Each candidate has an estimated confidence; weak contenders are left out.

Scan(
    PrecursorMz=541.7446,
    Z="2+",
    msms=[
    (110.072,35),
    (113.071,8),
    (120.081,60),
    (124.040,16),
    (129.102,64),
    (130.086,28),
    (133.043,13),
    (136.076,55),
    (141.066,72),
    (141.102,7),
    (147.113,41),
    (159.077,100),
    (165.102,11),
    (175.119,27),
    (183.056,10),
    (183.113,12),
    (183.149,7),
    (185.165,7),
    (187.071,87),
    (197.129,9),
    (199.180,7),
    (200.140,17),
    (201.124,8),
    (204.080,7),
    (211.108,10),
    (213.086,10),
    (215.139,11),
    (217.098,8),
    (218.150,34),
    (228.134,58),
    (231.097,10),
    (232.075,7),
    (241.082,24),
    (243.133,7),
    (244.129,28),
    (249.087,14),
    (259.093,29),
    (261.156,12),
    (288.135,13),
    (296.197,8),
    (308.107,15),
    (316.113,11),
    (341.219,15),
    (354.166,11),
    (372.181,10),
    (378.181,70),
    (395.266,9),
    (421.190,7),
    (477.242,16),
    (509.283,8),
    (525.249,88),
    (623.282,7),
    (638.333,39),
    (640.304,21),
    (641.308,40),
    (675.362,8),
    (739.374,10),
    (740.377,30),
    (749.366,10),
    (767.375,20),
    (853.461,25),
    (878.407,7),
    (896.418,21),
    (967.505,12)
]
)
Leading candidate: GEEEIFC[Carbamidomethyl]AK
Match confidence: high, 99%
Runners-up: none in contention
Mods: carbamidomethylation on C7 | Error: -0.3 ppm | Matched intensity: 56% | Backbone bonds with an ion: 7 of 8 | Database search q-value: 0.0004 | From protein: RNA helicase (LOC118275053, A0A9R0DTR4) | Residues whose order the peaks leave open: G1-E2
Ion assignments:
a2 159.077
y4 525.249
b2 187.071
y3 378.181
y1-H2O 129.102
Imm-F 120.081
y1 147.113
y5 638.333
y2 218.150
internal EE 259.093
y1-NH3 130.086
internal EE-H2O 241.082
y7 896.418
y6 767.375
y2-H2O 200.140
internal FC[Carbamidomethyl] 308.107
Imm-C(cam) 133.043
b3 316.113
internal EI-CO 215.139
internal EE-CO 231.097
y6-H2O 749.366
y2-NH3 201.124
internal C[Carbamidomethyl]A 232.075
internal EI 243.133
internal IFC[Carbamidomethyl] 421.190
internal C[Carbamidomethyl]A-CO 204.080
y7-H2O 878.407

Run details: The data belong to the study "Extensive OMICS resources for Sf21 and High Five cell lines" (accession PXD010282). The study's record names Spodoptera frugiperda and Trichoplusia ni. Digested with trypsin. Fragment peaks have been charge-reduced to 1+ wherever their charge could be determined.